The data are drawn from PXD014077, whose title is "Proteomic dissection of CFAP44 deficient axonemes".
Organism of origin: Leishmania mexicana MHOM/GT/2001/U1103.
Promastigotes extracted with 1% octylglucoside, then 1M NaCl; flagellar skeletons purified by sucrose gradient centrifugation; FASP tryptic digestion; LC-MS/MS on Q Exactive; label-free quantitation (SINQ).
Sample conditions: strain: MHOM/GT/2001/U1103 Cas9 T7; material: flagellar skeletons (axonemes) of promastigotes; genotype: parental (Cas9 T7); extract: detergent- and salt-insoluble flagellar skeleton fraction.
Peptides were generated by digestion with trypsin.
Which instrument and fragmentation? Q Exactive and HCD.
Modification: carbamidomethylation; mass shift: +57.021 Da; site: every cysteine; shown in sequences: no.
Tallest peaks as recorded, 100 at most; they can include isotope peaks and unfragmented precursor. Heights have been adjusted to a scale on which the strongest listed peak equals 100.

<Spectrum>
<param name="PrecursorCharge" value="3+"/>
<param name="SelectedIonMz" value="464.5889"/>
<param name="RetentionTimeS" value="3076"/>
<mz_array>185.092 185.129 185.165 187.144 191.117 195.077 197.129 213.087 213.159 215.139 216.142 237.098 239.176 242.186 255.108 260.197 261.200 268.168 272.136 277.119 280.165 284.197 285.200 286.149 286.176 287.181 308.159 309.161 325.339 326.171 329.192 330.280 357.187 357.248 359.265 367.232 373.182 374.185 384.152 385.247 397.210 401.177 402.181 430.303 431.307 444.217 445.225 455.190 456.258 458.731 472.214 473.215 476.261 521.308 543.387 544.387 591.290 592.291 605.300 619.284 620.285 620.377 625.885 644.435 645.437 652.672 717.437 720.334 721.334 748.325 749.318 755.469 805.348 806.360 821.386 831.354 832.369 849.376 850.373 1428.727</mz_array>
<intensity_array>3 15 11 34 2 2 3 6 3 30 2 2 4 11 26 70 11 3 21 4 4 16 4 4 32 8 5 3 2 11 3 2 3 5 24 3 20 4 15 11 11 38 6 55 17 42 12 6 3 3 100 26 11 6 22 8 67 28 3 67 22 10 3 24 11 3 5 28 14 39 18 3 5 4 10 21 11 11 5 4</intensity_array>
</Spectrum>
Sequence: DREAFETIAVLK
Estimated probability: 99%
Lower-ranked matches: -
Monoisotopic mass: 1390.7456 Da
Intensity explained: 85%
Bond coverage: 9 of 11
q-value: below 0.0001
Protein: Uncharacterized protein (LMXM_36_5340, E9ATW8)
Protein positions: 432-443
Organism: Leishmania mexicana
Precursor neutral mass: 1390.745 Da
Annotated peaks:
  260.20 y2
  359.27 y3
  430.30 y4
  543.39 y5
  644.44 y6
  272.14 b2
  401.18 b3
  472.21 b4
  619.28 b5
  748.33 b6
  849.38 b7
  242.19 y2-H2O
  755.47 y7-H2O
  255.11 b2-NH3
  384.15 b3-NH3
  455.19 b4-NH3
  373.18 a3
  444.22 a4
  591.29 a5
  720.33 a6
  185.13 IA internal
  185.17 VL-CO internal
  187.14 TI-CO internal
  197.13 TI-H2O internal
  213.16 VL internal
  215.14 TI internal
  268.17 TIA-H2O internal
  277.12 FE internal
  284.20 IAV internal
  286.15 RE internal
  286.18 TIA internal
  357.19 REA internal
  385.25 TIAV internal
  216.14 TI internal isotope
  261.20 y2 isotope
  285.20 IAV internal isotope
  287.18 TIA internal isotope
  374.19 a3 isotope
  402.18 b3 isotope
  431.31 y4 isotope
  445.23 a4 isotope
  473.22 b4 isotope
  544.39 y5 isotope
  592.29 a5 isotope
  620.29 b5 isotope
  645.44 y6 isotope
  721.33 a6 isotope
  850.37 b7 isotope